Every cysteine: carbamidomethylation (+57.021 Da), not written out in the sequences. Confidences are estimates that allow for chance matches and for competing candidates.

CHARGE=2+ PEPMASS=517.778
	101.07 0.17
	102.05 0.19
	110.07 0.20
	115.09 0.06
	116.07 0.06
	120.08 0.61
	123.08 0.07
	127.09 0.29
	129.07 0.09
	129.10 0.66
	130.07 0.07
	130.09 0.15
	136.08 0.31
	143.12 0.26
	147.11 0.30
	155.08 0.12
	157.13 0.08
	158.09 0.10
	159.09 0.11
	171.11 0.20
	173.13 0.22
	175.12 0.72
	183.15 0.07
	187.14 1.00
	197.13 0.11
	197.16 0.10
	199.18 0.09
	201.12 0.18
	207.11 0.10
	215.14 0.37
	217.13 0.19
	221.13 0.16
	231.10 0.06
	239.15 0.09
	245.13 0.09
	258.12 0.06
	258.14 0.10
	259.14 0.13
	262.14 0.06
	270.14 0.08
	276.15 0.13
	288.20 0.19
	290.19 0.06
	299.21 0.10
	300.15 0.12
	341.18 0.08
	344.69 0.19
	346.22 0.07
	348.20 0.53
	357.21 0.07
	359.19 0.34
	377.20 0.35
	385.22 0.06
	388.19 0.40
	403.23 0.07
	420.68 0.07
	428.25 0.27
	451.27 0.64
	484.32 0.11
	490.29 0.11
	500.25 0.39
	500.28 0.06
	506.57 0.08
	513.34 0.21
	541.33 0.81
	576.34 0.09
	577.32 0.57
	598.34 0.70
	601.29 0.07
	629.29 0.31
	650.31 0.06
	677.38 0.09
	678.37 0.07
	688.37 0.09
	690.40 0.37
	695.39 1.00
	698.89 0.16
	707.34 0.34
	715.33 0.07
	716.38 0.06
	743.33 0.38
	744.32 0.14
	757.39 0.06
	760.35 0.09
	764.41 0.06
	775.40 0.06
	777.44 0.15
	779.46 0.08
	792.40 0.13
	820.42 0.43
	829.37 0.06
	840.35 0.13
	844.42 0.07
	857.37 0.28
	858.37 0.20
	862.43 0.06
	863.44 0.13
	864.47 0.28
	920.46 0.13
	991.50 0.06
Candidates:
1. TIIGFGSPN[Deamidated]K | fairly high
Modified residues: deamidation on N9
Monoisotopic mass: 1033.5444 Da
Identified fragments: 120.08 [F immonium] | 129.10 [y1-H2O] | 130.09 [y1-NH3] | 147.11 [y1] | 187.14 [a2] | 197.13 [b2-H2O] | 215.14 [b2] | 262.14 [y2] | 341.18 [y3-H2O] | 359.19 [y3] | 650.31 [y6] | 707.34 [y7] | 820.42 [y8]

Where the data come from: Digested with trypsin. MS2 spectra: HCD, acquired on Orbitrap Exploris 480.